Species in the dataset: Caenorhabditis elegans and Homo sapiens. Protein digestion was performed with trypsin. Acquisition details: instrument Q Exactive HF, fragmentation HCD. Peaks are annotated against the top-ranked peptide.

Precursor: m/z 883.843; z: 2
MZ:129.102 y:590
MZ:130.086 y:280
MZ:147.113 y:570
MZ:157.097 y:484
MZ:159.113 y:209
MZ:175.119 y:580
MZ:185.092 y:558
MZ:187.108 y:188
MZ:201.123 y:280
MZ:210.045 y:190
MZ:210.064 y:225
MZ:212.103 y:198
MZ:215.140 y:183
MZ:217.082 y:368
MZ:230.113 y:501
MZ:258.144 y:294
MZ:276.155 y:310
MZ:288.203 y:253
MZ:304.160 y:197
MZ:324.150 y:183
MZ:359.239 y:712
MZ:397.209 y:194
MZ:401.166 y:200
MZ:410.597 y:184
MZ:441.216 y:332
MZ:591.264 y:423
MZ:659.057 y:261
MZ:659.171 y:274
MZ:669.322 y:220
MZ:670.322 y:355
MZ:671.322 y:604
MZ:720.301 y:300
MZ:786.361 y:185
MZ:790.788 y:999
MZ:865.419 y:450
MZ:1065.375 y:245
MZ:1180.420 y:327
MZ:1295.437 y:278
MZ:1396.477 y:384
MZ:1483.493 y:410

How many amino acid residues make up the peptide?
It has 16 residues.

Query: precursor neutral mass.
1765.671 Da, calculated as (m/z − 1.00728) × 2.

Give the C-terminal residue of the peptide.
Lysine (K).

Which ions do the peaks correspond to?
y1	147.11
y2	276.16
y5	591.26
y6	720.30
y9	1065.38
y10	1180.42
y11	1295.44
y12	1396.48
y13	1483.49
y14++	790.79
b2	187.11
y1-H2O	129.10
y1-NH3	130.09
y2-H2O	258.14
a2	159.11
internal PSTD	401.17

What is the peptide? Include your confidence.
VSPSTDDDDDEGEEEK
Certainty: 0.99

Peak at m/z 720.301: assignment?
Assignment for m/z 720.301: y6, i.e. the last 6 residues (EGEEEK), charge 1+.

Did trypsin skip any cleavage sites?
Zero missed sites.

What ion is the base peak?
The ion observed at m/z 790.788 is y14++. It represents the last 14 residues (PSTDDDDDEGEEEK), charge 2+.

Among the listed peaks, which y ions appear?
y1, y2, y5, y6, y9, y10, y11, y12, y13 and y14.